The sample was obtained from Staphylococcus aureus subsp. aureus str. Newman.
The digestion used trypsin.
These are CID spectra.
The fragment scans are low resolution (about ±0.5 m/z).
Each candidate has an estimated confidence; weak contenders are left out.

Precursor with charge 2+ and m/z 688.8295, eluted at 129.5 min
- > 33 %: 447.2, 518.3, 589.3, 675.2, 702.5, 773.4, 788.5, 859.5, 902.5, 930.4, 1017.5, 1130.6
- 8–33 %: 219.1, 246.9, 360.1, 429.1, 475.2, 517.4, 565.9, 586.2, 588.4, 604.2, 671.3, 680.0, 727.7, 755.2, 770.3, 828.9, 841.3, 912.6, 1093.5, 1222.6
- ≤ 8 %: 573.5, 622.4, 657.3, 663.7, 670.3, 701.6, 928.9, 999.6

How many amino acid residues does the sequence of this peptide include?
It contains 12 residues.

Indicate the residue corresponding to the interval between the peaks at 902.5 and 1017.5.
The observed gap, 115.0, agrees with the residue mass of aspartate (D), 115.0.

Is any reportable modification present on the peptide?
Yes. Mods: a heavy SILAC label on K12.

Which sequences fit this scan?
DMLDEAIAAYEK(+8)
Probability: 99%

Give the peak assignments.
447.2  y3
518.3  y4
589.3  y5
702.5  y6
773.4  y7
902.5  y8
1017.5  y9
1130.6  y10
565.9  y10^2
246.9  b2
360.1  b3
475.2  b4
604.2  b5
675.2  b6
788.5  b7
859.5  b8
930.4  b9
1093.5  b10
1222.6  b11
999.6  y9-H2O
622.4  y11-H2O^2
586.2  b5-H2O
657.3  b6-H2O
770.3  b7-H2O
841.3  b8-H2O
912.6  b9-H2O
219.1  a2
680.0  parent-H2O^2

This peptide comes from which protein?
Putative pyridoxal phosphate-dependent acyltransferase (SAV0550, P60121), residues 376 to 387.

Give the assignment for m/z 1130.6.
The annotation at m/z 1130.6 is y10, which stands for the last 10 residues (LDEAIAAYEK), charge 1+.

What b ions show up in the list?
b2, b3, b4, b5, b6, b7, b8, b9, b10 and b11.